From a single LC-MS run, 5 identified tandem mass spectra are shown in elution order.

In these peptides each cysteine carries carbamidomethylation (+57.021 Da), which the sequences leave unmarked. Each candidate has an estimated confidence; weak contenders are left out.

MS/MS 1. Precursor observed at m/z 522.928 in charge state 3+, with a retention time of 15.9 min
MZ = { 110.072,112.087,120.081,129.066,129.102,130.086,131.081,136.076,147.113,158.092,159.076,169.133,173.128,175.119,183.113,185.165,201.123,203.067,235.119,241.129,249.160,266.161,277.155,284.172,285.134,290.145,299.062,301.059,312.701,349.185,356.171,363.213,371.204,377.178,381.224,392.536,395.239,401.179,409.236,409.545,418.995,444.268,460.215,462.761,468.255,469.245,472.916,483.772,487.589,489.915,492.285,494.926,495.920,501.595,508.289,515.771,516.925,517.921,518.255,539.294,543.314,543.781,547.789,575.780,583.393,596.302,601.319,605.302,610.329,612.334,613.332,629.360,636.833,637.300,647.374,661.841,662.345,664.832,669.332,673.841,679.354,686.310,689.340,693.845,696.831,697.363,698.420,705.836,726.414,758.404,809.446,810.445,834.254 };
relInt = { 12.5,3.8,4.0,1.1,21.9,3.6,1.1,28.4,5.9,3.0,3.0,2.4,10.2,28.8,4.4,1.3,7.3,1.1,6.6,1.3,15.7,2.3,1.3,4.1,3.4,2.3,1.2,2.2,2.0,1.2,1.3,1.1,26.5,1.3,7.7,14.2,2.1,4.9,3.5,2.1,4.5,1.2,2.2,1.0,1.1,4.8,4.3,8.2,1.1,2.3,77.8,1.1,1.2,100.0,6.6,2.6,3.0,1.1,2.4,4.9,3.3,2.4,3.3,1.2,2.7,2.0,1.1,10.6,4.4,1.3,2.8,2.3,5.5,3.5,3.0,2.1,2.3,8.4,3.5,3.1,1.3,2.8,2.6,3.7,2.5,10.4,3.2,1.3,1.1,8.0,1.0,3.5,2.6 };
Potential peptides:
  YIDLRRPEM[Oxidation]SDR 90%
Identified fragments: 112.09 [imm. R-NH3], 136.08 [imm. Y], 158.09 [y1-NH3], 175.12 [y1], 249.16 [a2], 277.16 [b2], 290.15 [y2], 377.18 [y3], 392.54 [y9+++], 409.24 [b6++], 460.22 [y4-CH4SO], 501.60 [p-CH4SO+++], 516.93 [p-H2O+++], 637.30 [y10-NH3++], 686.31 [y6-CH4SO], 693.85 [y11-NH3++], 696.83 [b11++]

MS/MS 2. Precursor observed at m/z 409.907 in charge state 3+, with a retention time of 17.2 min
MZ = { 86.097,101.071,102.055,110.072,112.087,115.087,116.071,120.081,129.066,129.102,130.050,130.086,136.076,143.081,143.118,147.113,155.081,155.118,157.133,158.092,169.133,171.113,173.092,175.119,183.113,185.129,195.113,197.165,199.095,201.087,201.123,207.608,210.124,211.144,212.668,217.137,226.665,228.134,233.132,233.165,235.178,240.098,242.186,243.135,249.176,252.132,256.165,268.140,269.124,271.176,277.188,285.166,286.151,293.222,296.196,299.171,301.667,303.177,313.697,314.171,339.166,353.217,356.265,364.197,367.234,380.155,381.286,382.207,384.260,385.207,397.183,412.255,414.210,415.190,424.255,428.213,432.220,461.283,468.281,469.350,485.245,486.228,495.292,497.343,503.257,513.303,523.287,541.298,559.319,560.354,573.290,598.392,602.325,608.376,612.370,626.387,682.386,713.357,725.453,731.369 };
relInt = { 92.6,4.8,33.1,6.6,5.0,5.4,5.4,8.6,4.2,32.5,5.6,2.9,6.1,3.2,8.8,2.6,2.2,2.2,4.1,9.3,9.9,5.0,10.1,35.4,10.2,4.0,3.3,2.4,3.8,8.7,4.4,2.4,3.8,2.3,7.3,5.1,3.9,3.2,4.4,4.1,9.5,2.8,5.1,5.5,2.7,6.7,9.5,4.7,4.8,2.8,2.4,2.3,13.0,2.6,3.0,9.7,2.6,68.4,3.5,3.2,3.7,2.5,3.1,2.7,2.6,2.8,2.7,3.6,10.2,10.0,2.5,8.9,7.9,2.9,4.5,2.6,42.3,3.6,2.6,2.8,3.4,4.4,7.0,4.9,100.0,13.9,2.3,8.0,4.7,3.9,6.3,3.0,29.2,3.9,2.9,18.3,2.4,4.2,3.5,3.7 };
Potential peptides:
  IKAALEVAEQR 95%
Identified fragments: 86.10 [imm. L/I], 101.07 [imm. Q], 102.06 [imm. E], 112.09 [imm. R-NH3], 115.09 [internal AA-CO], 143.08 [internal AA], 143.12 [internal VA-CO], 157.13 [internal AL-CO], 158.09 [y1-NH3], 171.11 [internal VA], 173.09 [internal AE-CO], 175.12 [y1], 185.13 [internal AL], 201.09 [internal AE], 207.61 [y3-H2O++], 242.19 [b2], 243.14 [internal LE], 249.18 [b5++], 252.13 [y4++], 256.17 [internal AAL], 271.18 [internal KAA], 285.17 [y2-H2O], 286.15 [y2-NH3], 296.20 [b3-NH3], 301.67 [y5++], 303.18 [y2], 313.70 [b6++], 314.17 [internal ALE], 356.27 [a4], 367.23 [b4-NH3], 384.26 [b4], 385.21 [internal AALE], 414.21 [y3-H2O], 415.19 [y3-NH3], 428.21 [internal VAEQ], 432.22 [y3], 469.35 [a5], 485.25 [y4-H2O], 486.23 [y4-NH3], 497.34 [b5], 503.26 [y4], 598.39 [a6], 602.33 [y5], 608.38 [b6-H2O], 626.39 [b6], 713.36 [y6-H2O], 725.45 [b7], 731.37 [y6]

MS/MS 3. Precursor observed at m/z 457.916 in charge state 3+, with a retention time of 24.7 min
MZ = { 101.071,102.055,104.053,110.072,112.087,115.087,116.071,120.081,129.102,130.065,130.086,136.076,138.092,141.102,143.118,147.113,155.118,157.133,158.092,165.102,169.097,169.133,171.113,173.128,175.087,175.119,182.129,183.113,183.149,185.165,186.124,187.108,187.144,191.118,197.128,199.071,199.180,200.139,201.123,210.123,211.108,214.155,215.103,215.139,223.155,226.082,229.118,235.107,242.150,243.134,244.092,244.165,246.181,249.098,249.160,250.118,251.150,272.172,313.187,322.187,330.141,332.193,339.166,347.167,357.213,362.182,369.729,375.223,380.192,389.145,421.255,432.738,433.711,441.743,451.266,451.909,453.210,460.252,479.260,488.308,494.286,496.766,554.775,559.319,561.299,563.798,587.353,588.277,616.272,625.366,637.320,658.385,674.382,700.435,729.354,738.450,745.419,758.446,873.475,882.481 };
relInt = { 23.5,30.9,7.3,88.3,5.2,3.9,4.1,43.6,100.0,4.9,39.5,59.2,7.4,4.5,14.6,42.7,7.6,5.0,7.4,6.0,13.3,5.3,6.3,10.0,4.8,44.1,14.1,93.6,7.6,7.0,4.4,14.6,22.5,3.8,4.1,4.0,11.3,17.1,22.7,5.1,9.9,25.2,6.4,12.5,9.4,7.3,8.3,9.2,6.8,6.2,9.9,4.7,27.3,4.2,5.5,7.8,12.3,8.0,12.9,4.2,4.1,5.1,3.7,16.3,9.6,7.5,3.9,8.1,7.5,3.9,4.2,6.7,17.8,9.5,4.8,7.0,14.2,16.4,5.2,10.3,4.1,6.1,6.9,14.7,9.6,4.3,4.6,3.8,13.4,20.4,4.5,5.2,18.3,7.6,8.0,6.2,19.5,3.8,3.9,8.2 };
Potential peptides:
  QVENYIHIEVK 99%
Identified fragments: 101.07 [a1], 102.06 [imm. E], 110.07 [imm. H], 129.10 [y1-H2O], 130.09 [y1-NH3], 136.08 [imm. Y], 147.11 [y1], 200.14 [a2], 210.12 [b2-H2O], 211.11 [b2-NH3], 246.18 [y2], 313.19 [y5++], 339.17 [b3-H2O], 357.21 [y3-H2O], 362.18 [internal HIE-H2O], 369.73 [y6++], 375.22 [y3], 380.19 [internal HIE], 433.71 [b7-H2O++], 451.91 [p-H2O+++], 453.21 [b4-H2O], 479.26 [internal HIEV], 488.31 [y4], 554.78 [b9-H2O++], 563.80 [y9-H2O++], 616.27 [b5-H2O], 625.37 [y5], 729.35 [b6-H2O], 738.45 [y6]
Apparently also in the isolation window: VDFQHSVVIGDR, 3+, precursor 457.91. Ions: 175.12 [y1], 215.10 [b2], 347.17 [y3], 460.25 [y4], 559.32 [y5], 658.39 [y6], 745.42 [y7], 882.48 [y8]

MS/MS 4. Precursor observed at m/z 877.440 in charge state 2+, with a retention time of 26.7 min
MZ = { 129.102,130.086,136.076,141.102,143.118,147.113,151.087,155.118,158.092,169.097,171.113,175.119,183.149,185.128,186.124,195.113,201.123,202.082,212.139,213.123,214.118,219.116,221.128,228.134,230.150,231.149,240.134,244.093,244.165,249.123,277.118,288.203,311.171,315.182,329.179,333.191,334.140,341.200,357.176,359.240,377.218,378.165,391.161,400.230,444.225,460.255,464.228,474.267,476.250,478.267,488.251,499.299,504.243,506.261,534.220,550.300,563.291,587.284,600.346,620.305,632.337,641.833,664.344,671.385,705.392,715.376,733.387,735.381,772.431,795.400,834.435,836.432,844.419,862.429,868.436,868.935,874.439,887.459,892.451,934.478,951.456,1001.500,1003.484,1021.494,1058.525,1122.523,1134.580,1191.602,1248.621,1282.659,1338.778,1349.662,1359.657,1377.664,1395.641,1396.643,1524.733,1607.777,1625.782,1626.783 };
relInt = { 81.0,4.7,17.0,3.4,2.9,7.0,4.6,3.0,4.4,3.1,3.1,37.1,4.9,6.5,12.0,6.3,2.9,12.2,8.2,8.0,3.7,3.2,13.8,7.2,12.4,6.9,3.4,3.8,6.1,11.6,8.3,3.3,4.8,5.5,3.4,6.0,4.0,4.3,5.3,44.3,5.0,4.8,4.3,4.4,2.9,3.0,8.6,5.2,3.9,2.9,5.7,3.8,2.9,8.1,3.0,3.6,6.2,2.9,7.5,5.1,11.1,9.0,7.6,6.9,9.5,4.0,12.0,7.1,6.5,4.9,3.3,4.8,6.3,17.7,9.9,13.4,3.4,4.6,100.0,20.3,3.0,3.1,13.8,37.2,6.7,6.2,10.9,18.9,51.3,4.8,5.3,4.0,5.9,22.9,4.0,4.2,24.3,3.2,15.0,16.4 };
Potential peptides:
  KTFEGGIEPYGTDALR 99%
Identified fragments: 136.08 [imm. Y], 143.12 [internal GI-CO], 158.09 [y1-NH3], 171.11 [internal GI], 175.12 [y1], 185.13 [internal AL], 212.14 [b2-H2O], 213.12 [b2-NH3], 221.13 [internal TF-CO], 228.13 [internal GGI], 230.15 [b2], 244.09 [internal EGG], 249.12 [internal TF], 277.12 [internal FE], 288.20 [y2], 334.14 [internal FEG], 357.18 [internal EGGI], 359.24 [y3], 377.22 [b3], 378.17 [internal TFE], 391.16 [internal FEGG], 474.27 [y4], 478.27 [a4], 488.25 [b4-H2O], 506.26 [b4], 534.22 [internal PYGTD], 620.31 [b6], 632.34 [y6], 705.39 [a7], 715.38 [b7-H2O], 733.39 [b7], 795.40 [y7], 834.44 [a8], 844.42 [b8-H2O], 862.43 [b8], 868.44 [p-H2O++], 868.94 [p-NH3++], 874.44 [y8-H2O], 892.45 [y8], 1003.48 [y9-H2O], 1021.49 [y9], 1134.58 [y10], 1191.60 [y11], 1248.62 [y12], 1359.66 [y13-H2O], 1377.66 [y13], 1395.64 [b13], 1396.64 [b13 M+1], 1524.73 [y14], 1607.78 [y15-H2O], 1625.78 [y15], 1626.78 [y15 M+1]

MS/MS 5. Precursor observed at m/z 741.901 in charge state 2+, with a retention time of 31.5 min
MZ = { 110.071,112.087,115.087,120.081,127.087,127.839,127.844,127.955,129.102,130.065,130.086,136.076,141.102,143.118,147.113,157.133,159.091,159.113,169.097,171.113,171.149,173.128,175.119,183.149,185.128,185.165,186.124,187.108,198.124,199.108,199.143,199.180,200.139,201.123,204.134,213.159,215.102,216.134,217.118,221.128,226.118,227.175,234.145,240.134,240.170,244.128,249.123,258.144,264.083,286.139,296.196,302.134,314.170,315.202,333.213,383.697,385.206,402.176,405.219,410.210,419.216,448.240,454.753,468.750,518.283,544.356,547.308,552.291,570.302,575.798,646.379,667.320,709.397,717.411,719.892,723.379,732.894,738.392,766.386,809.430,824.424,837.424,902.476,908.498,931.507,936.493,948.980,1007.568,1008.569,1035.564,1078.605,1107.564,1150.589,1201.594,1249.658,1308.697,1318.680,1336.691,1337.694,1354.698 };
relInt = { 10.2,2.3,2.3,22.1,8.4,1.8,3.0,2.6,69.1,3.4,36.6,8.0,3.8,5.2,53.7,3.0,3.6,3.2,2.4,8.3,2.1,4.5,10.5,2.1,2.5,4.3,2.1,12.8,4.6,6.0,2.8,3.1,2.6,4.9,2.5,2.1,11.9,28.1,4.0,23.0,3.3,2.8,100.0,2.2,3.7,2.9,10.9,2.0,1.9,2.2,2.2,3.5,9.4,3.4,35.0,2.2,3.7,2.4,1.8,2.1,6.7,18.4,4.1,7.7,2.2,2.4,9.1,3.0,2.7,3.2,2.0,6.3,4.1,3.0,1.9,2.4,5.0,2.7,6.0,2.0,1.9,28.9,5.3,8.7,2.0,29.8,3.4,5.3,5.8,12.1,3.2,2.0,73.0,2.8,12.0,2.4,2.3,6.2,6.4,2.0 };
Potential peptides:
  TFFRDVAVVDVSK 99%
Identified fragments: 112.09 [imm. R-NH3], 120.08 [imm. F], 129.10 [y1-H2O], 130.09 [y1-NH3], 143.12 [internal VA-CO], 147.11 [y1], 159.11 [internal VS-CO], 169.10 [internal VS-H2O], 171.11 [internal VA], 171.15 [internal VV-CO], 187.11 [internal VS], 199.14 [internal VV], 215.10 [internal DV], 216.13 [y2-H2O], 217.12 [y2-NH3], 221.13 [a2], 234.15 [y2], 249.12 [b2], 286.14 [internal DVA], 302.13 [internal DVS], 314.17 [internal VVD], 315.20 [y3-H2O], 333.21 [y3], 383.70 [b6++], 385.21 [internal DVAV], 410.21 [b7-H2O++], 419.22 [b7++], 448.24 [y4], 468.75 [b8++], 518.28 [b9++], 547.31 [y5], 552.29 [b4], 575.80 [b10++], 646.38 [y6], 667.32 [b5], 717.41 [y7], 732.89 [p-H2O++], 738.39 [a6], 766.39 [b6], 809.43 [a7], 837.42 [b7], 908.50 [a8], 931.51 [y9], 936.49 [b8], 1007.57 [a9], 1008.57 [a9 M+1], 1035.56 [b9], 1150.59 [b10], 1249.66 [b11], 1308.70 [a12], 1318.68 [b12-H2O], 1336.69 [b12], 1337.69 [b12 M+1]

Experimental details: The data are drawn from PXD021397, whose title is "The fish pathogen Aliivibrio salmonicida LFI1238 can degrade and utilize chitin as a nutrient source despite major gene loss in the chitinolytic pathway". Organism(s): Aliivibrio salmonicida LFI1238. The study tests whether the fish pathogen Aliivibrio salmonicida LFI1238 can degrade and use chitin despite gene decay in its chitinolytic pathway. Proteomics was done on cultures grown on beta-chitin as the sole carbon source, split into supernatant, cell pellet and substrate-bound fractions, to detect the chitinase and lytic polysaccharide monooxygenases. The sample: strain: LFI1238; medium: minimal medium with 1% beta-chitin as sole carbon source; time: mid-exponential phase. The digesting enzyme was trypsin. For these measurements the instrument was Q Exactive and fragmentation was done by HCD.